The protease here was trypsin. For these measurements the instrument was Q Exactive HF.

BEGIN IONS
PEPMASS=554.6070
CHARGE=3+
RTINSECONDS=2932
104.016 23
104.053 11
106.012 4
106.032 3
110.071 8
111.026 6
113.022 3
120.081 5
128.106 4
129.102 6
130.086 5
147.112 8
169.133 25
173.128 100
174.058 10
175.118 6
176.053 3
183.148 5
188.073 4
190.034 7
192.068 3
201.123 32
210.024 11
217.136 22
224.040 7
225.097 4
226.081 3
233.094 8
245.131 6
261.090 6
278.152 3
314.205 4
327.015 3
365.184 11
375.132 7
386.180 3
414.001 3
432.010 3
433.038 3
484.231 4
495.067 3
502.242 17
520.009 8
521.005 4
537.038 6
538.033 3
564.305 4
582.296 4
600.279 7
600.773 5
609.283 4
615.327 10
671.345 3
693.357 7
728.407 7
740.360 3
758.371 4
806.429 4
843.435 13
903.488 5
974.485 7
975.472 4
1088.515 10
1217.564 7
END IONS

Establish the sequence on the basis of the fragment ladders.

The 3+ precursor ion, m/z 554.6070, has neutral mass 1660.799 Da.

y ladder (C-terminus first), start = water + proton (19.018):
y1 147.112: +128.094 = K
y2 278.152: +131.040 = M
y3 365.184: +87.032 = S
y4 502.242: +137.058 = H
y5 615.327: +113.085 = L/I
y6 728.407: +113.080 = L/I
y7 843.435: +115.028 = D
y8 974.485: +131.050 = M
y9 1088.515: +114.030 = N
y10 1217.564: +129.049 = E
Difference between MH+ and the last y ion: 444.24 = residues left unassigned

b series read N-terminus first; origin at a proton (1.007):
b2 201.123: +200.116 = possibly L/I + S, or T + V (order not shown)
b3 314.205: +113.082 = L/I

Given the precursor mass, the b ion at 314.205 and the y ion at 1217.564 break bonds that are 131.04 apart: M

Partial sequence: (200.116 Da)LMENMDLLHSMK. Any L could be I.

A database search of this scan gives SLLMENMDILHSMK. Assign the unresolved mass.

The gap of 200.116 is SL, calculated 200.116.
The whole peptide comes to 1660.799 Da, against 1660.799 measured.

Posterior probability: 99%
Assignments:
104.05,M immonium
110.07,H immonium
129.10,y1-18
130.09,y1-17
147.11,y1
173.13,a2
201.12,b2
217.14,internal LM-28
225.10,internal HS
233.09,internal ME-28
245.13,internal LM
261.09,internal ME
278.15,y2
314.21,b3
365.18,y3
375.13,internal MEN
484.23,y4-18
502.24,y4
600.28,y10-18^2+
600.77,y10-17^2+
609.28,y10^2+
615.33,y5
728.41,y6
843.44,y7
974.49,y8
1088.52,y9
1217.56,y10
Another precursor seems to contribute: RNDLTASPLELFER [z=3] - y1 175.12, b3 386.18, b6 671.35, y5 693.36, b7 758.37, y7 903.49